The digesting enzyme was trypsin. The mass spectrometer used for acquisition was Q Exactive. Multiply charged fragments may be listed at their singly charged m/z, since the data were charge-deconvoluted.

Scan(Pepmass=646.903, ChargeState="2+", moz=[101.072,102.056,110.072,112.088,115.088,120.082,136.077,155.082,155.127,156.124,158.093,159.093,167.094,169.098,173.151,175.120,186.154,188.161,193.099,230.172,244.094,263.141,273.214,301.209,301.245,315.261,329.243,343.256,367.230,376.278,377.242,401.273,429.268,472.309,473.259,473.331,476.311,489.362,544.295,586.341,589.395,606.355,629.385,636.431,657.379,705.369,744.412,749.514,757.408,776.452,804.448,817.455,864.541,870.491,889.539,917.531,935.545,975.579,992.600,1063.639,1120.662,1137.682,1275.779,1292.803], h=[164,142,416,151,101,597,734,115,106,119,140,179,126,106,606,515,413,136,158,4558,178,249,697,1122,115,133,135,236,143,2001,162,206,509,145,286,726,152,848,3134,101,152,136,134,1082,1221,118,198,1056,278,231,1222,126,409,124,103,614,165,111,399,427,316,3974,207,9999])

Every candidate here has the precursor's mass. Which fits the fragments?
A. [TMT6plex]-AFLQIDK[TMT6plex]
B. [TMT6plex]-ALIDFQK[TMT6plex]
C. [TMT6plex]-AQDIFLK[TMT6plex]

Best fit: C
Totals of matched b and y ions: 4 for A, 4 for B and 12 for C.

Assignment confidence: 99%
Peak assignments: 101.072: Imm-Q, 120.082: Imm-F, 230.172: tag ion, 273.214: a1, 301.209: b1, 376.278: y1, 401.273: a2, 429.268: b2, 489.362: y2, 544.295: b3, 629.385: a4, 636.431: y3, 657.379: b4, 749.514: y4, 776.452: a5, 804.448: b5, 864.541: y5, 889.539: a6, 917.531: b6, 975.579: y6-NH3, 992.600: y6, 1292.803: precursor